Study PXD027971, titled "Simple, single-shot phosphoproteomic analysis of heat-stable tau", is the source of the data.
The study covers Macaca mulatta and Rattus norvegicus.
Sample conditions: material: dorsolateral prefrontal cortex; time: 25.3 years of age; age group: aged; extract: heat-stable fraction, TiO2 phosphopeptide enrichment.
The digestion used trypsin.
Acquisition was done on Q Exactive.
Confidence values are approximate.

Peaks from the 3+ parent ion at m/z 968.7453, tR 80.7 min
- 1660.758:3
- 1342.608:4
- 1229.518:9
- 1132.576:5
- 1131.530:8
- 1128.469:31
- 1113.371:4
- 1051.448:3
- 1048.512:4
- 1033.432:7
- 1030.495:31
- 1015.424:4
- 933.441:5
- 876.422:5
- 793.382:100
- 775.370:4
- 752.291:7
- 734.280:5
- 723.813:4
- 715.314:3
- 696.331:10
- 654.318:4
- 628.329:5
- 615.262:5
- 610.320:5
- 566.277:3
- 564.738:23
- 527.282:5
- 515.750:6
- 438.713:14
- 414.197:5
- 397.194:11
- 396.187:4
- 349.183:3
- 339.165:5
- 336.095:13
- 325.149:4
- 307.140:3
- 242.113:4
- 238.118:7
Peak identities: 349.183 y3 +SSR; 696.331 y6 +PSY; 793.382 y7 +P; 397.194 y7 2+; 1128.469 y10 +PGT[+79.9663]; 564.738 y10 2+; 1229.518 y11 +T; 615.262 y11 2+; 1342.608 y12 +I; 775.370 y7-H2O; 876.422 y8-H3PO4; 438.713 y8-H3PO4 2+; 933.441 y9-H3PO4; 1030.495 y10-H3PO4; 515.750 y10-H3PO4 2+; 1131.530 y11-H3PO4; 566.277 y11-H3PO4 2+; 752.291 b8-H3PO4; 1051.448 b11-H3PO4; 242.113 int. PGS; 336.095 int. PGT[+79.9663]; 414.197 int. PGSTA; 527.282 int. PGSTAI
Leading candidate: AGKS[+79.9663]GTST[+79.9663]PTTPGSTAITPGT[+79.9663]PPSYSSR
Posterior probability: 20%
Could also be: AGKSGTS[+79.9663]T[+79.9663]PTTPGSTAITPGT[+79.9663]PPSYSSR (20%); AGKS[+79.9663]GTS[+79.9663]TPTTPGSTAITPGT[+79.9663]PPSYSSR (10%); AGKS[+79.9663]GTSTPTT[+79.9663]PGSTAITPGT[+79.9663]PPSYSSR (10%)
Precursor neutral mass: 2903.214 Da